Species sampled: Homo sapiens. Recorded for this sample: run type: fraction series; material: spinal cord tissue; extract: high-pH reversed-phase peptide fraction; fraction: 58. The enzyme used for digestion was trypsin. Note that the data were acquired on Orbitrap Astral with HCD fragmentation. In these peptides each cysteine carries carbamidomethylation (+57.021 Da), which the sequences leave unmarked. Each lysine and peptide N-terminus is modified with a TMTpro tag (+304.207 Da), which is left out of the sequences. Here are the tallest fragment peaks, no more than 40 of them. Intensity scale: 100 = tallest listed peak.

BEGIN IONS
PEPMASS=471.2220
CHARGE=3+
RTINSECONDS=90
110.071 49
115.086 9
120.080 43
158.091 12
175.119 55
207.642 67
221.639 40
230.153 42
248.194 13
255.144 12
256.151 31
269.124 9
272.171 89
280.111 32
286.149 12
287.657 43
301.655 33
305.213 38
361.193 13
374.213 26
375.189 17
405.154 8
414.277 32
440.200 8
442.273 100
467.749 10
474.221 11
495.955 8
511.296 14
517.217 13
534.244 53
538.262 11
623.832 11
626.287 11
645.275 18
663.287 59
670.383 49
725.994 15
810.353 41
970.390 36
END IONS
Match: HCFECAQR 0.99
PTMs: only the fixed ones; Formula: C52[13C]7H91N17[15N]2O17S2; Monoisotopic mass: 1410.6457 Da; Cleavages seen: 6 of 7; Protein: Arf-GAP domain and FG repeat-containing protein 2 (AGFG2, O95081); Measured neutral mass: 1410.644 Da
What each peak is: imm. H = 110.071 | imm. F = 120.080 | y1-NH3 = 158.091 | y1 = 175.119 | b1++ = 221.639 | y2-NH3 = 286.149 | b2++ = 301.655 | tag ion = 305.213 | y3 = 374.213 | b3++ = 375.189 | a1 = 414.277 | b1 = 442.273 | y4-NH3 = 517.217 | y4 = 534.244 | y5-H2O = 645.275 | y5 = 663.287 | y6 = 810.353 | y7 = 970.390